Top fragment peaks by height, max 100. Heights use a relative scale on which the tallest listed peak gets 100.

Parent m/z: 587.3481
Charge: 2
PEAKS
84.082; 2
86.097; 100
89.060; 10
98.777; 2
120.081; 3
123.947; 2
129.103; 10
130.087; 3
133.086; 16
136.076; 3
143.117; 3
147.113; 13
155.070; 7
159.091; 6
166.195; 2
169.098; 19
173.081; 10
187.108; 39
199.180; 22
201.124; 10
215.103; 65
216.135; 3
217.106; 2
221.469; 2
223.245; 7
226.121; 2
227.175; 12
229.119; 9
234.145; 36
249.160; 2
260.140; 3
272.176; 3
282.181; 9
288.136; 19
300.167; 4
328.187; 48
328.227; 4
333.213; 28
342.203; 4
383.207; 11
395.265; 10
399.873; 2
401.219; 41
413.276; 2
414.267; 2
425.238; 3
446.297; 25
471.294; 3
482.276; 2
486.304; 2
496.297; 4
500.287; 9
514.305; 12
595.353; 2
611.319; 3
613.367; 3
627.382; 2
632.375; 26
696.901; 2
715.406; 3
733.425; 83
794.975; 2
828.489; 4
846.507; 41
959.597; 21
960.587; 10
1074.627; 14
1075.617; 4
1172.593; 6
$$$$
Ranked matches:
* VDLLTWLVSK: firm, 99%
Modified residues: none | Molecular formula: C56H92N12O15 | Monoisotopic mass: 1172.6805 Da | Cleavages seen: 9 of 9 | Protein: Cystathionine beta-synthase (BJF96_g3235, A0A444RSI8) | Location: 522-531 | Organism: Verticillium dahliae | Order taken from the database: none
Fragment annotation:
immonium L/I: 86.097
y6+: 733.425
b2+: 215.103
b3+: 328.187
internal-LTW: 401.219
y7+: 846.507
a2+: 187.108
y2+: 234.145
y3+: 333.213
y5+: 632.375
y4+: 446.297
internal-LL-CO: 199.180
y8+: 959.597
internal-TW: 288.136
y9+: 1074.627
y1+: 147.113
internal-LLTW: 514.305
internal-LL: 227.175
internal-LTW-H2O: 383.207
internal-DL-CO: 201.124
y1-H2O+: 129.103
internal-TWLV: 500.287
internal-DL: 229.119
immonium W: 159.091
internal-DLL: 342.203
y2-H2O+: 216.135
y8-H2O++: 471.294
y1-NH3+: 130.087
internal-TW-CO: 260.140
immonium K-NH3: 84.082

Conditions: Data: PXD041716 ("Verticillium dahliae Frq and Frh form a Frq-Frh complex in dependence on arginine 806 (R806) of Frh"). The sample is from Verticillium dahliae JR2. enzyme=trypsin. Data acquired on Q Exactive HF. Peaks come from MaxQuant's processed lists, in which most multiply charged fragments are given as 1+.